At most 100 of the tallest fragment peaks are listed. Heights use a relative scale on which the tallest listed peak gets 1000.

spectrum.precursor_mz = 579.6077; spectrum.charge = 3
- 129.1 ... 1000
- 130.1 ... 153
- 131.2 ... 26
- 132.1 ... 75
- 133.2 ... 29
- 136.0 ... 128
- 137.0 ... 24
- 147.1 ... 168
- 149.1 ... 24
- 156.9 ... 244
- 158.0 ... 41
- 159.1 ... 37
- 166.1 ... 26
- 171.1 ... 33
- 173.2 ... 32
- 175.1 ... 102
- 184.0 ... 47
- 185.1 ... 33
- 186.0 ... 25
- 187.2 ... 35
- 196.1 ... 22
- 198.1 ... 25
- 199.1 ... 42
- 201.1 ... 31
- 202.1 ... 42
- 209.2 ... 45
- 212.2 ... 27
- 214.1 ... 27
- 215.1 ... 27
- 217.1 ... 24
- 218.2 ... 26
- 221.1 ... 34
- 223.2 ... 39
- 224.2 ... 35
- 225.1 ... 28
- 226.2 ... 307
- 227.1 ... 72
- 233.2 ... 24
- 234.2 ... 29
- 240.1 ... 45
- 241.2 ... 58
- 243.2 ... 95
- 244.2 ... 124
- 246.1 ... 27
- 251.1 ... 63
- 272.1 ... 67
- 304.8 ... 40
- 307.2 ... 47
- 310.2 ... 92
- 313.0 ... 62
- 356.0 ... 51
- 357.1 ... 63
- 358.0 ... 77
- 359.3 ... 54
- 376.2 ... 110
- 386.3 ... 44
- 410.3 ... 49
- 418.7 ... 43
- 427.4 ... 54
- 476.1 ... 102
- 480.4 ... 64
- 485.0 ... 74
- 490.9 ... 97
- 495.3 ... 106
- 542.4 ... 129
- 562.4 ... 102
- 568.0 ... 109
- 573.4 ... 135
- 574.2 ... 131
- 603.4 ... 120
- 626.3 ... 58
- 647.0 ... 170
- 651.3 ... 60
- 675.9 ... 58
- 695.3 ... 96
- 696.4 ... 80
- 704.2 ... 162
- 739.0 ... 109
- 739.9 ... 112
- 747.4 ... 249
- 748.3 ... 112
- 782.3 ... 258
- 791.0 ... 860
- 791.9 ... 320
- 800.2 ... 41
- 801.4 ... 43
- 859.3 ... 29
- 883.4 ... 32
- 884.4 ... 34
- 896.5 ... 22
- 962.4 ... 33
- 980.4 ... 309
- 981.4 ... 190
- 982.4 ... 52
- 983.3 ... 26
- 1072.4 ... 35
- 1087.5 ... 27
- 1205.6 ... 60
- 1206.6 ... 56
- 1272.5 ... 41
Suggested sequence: GVSSNSPKPGSEDANYK - secure
Modified residues: none
Theoretical neutral mass: 1735.8013 Da
Precursor mass error: -0.0 ppm
Intensity explained: 52%
Taxon: Homo sapiens
Residues whose order the peaks leave open: G1-V2, P7-K8, G10-D13, A14-N15
Labelled peaks:
129.1 a2+ or y1-H2O+
791.0 y15++
980.4 y9+
226.2 b3-H2O+
782.3 y15-NH3++ or y15-H2O++
747.4 y14++
156.9 b2+
981.4 y9+ isotope
647.0 y12++
147.1 y1+
704.2 y13++
136.0 immonium Y
244.2 b3+
603.4 y11++
495.3 y4+
490.9 y9++ or b11-H2O++
695.3 y13-NH3++ or y13-H2O++
310.2 y2+
1205.6 y11+
1206.6 y11+ isotope
883.4 y8+

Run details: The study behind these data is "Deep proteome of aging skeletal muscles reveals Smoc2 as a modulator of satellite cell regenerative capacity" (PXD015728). Sampled organism(s): Homo sapiens. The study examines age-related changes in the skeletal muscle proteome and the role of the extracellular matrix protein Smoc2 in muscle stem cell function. The peptides result from digestion with trypsin. These spectra were measured on Orbitrap Fusion Lumos. MS2 resolution: low (0.5 m/z tolerance).